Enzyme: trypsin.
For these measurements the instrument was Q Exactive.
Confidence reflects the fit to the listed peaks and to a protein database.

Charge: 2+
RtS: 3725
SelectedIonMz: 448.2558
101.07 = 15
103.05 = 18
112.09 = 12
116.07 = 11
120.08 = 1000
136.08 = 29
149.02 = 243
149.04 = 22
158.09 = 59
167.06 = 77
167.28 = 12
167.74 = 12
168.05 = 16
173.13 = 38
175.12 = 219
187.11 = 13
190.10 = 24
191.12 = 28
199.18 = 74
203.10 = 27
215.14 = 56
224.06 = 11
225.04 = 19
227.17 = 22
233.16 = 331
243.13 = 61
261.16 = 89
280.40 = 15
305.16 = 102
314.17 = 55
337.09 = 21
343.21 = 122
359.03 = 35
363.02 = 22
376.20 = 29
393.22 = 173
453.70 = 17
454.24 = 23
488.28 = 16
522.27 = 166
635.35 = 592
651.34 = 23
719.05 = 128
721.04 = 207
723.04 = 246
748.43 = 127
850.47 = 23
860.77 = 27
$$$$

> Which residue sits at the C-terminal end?
R, arginine.

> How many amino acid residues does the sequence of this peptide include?
7 residues.

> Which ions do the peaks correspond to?
imm. R-NH3	112.09
imm. F	120.08
y1-NH3	158.09
y1	175.12
internal LL-CO	199.18
internal LE-CO	215.14
internal LL	227.17
a2	233.16
internal LE	243.13
b2	261.16
y2-NH3	305.16
internal LEA	314.17
y3-NH3	376.20
y3	393.22
y4	522.27
y5	635.35
y6	748.43

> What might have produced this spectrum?
1. FLLEAFR	very high

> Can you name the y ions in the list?
y1, y3, y4, y5 and y6.